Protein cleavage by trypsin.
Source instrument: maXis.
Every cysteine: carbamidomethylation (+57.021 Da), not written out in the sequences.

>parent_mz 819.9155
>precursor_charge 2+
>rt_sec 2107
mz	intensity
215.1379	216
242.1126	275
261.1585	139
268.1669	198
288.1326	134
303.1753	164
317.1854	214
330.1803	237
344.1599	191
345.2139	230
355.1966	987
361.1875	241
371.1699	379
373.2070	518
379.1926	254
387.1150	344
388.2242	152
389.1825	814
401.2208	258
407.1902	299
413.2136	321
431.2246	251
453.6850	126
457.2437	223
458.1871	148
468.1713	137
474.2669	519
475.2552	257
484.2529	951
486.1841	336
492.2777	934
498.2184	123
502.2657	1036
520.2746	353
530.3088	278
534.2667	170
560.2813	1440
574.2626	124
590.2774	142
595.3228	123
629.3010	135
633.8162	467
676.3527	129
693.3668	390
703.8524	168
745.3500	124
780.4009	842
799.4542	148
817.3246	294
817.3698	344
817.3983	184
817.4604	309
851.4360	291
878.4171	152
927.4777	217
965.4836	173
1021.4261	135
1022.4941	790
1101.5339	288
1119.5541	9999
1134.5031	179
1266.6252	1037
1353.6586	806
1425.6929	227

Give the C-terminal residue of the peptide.
Arginine (R)

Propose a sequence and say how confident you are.
1) ITASFPGNASYNIQR, probability 99%

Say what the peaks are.
y2 303.18; y4 530.31; y5 693.37; y6 780.40; y7 851.44; y8 965.48; y9 1022.49; y10 1119.55; y10^2+ 560.28; y11 1266.63; y11^2+ 633.82; y12 1353.66; b2 215.14; b4 373.21; b5 520.27; y5-NH3 676.35; y10-H2O 1101.53; y13-H2O^2+ 703.85; b3-H2O 268.17; b4-H2O 355.20; b5-H2O 502.27; a4 345.21; a5 492.28; SFPG internal 389.18; TASF internal 407.19

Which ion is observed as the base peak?
Peak m/z 1119.5541 -> y10: the last 10 residues (PGNASYNIQR), charge 1+.